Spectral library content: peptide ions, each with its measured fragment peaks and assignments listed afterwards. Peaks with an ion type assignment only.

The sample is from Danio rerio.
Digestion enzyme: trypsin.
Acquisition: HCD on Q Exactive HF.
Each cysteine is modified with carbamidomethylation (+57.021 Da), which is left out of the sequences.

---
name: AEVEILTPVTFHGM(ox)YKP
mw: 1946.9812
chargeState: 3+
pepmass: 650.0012
x: [169.134, 173.093, 173.128, 187.145, 197.128, 199.180, 201.087, 201.123, 215.139, 227.176, 229.119, 243.134, 244.166, 292.166, 300.155, 328.223, 342.202, 356.219, 429.199, 539.265, 596.797, 647.320, 695.355, 703.860, 824.919, 996.463, 1077.526, 1192.584, 1293.629]
rel_int: [16, 52, 6, 16, 13, 14, 100, 26, 34, 11, 46, 20, 6, 10, 26, 10, 19, 7, 22, 27, 66, 40, 10, 12, 9, 15, 26, 50, 13]
assignment: ["int. PV-CO", "a2", "int. VT-CO", "int. LT-CO", "int. PV", "int. IL-CO", "b2", "int. VT", "int. LT", "int. IL", "int. EV", "int. EI", "y2", "int. YK", "b3", "int. ILT", "int. VEI", "int. EIL", "b4", "y9-H2O 2+", "y10 2+", "y11 2+", "y12-NH3 2+", "y12 2+", "y14 2+", "y8", "y9-H2O", "y10", "y11"]
Match confidence: very strong, 99%